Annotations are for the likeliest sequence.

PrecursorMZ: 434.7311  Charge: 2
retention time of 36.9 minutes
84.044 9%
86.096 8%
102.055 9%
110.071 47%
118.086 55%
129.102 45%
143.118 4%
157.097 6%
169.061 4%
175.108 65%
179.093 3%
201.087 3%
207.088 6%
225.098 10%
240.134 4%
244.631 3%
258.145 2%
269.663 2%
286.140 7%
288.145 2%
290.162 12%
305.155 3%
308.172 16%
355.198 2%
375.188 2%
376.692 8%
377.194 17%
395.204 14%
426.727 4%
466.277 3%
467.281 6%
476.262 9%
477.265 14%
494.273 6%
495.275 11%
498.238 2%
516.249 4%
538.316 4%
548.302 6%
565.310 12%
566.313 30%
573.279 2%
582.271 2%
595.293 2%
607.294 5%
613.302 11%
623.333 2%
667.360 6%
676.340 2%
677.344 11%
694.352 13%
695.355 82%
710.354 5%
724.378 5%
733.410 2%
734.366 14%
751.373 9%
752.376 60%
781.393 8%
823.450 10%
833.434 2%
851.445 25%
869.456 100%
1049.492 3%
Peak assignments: 84.044 = imm(E-H2O); 86.096 = imm(L/I); 102.055 = imm(E); 110.071 = imm(H); 118.086 = y1; 143.118 = a2; 157.097 = y2-H2O; 175.108 = y2; 240.134 = internal SVA-H2O; 258.145 = internal SVA; 286.140 = y3-H2O; 290.162 = b3-H2O; 308.172 = b3; 375.188 = y4; 377.194 = b4-H2O; 395.204 = b4; 466.277 = a5; 476.262 = b5-H2O; 494.273 = b5; 565.310 = b6; 676.340 = b7-H2O; 694.352 = b7; 751.373 = b8
Best candidate: GLHSVAEGV
Confidence in the match: near certain
Elemental formula: C37H61N11O13 | Monoisotopic mass: 867.4450 Da | Intensity explained: 38% | Backbone bonds with an ion: 6 of 8 | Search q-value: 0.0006 | Measured neutral mass: 867.448 Da | Order not fixed by the main ion series: G1-H3

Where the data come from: The sample analysed here came from Homo sapiens. Sample details: run type: fraction series; strain: SK-N-MC expressing HLA-A*02:01; material: cells; health: Ewing sarcoma; treatment: untreated; extract: HLA class I peptides (bb7.2 immunoprecipitation); fraction: 4. Undigested sample; no protease applied. Measurements were performed with Orbitrap Fusion as the instrument.